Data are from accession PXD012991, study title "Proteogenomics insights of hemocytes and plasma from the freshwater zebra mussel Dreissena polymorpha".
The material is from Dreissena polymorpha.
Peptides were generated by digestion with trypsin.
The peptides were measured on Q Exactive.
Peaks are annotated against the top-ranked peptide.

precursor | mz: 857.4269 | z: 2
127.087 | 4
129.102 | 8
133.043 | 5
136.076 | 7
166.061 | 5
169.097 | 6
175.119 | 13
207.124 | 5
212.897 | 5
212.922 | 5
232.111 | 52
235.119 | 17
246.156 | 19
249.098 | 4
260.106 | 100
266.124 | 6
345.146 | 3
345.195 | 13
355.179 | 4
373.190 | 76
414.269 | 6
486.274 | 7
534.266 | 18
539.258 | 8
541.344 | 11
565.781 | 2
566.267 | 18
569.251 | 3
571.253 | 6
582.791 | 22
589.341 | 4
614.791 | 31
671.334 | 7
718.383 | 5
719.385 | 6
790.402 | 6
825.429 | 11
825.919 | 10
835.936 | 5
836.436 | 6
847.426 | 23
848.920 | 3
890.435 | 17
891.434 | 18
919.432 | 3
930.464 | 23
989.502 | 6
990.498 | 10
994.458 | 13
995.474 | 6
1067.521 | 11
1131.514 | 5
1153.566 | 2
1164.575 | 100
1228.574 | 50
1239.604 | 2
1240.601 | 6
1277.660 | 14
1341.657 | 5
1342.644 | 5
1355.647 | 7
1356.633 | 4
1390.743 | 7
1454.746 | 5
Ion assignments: y1 (175.12), y2 (246.16), y7 (790.40), y8 (847.43), y9 (994.46), y10 (1131.51), y10++ (566.27), y11 (1228.57), y11++ (614.79), y12 (1341.66), y12++ (671.33), y13 (1454.75), b2 (260.11), b3 (373.19), b4 (486.27), y9-CH4SO (930.46), y10-CH4SO (1067.52), y10-CH4SO++ (534.27), y11-CH4SO (1164.58), y11-CH4SO++ (582.79), y12-CH4SO (1277.66), y13-CH4SO (1390.74), b3-H2O (355.18), a1 (133.04), a2 (232.11), a3 (345.20), parent-CH4SO++ (825.43), int(PH-CO) (207.12), int(PH) (235.12)
Likeliest peptide: C(+57.02)VILPHM(+15.99)GTNTVEAR
Confidence: 99%
Not ruled out: none found
Mods: carbamidomethylation on C1 and oxidation on M7
Formula: C71H120N22O23S2
Theoretical neutral mass: 1712.8338 Da
Precursor mass error: +3.2 ppm
Bonds covered: 9 of 14
Protein match: Glyoxylate reductase/hydroxypyruvate reductase (DPMN_168423, A0A9D4F1R7)
Location: 281-295
Species: Dreissena polymorpha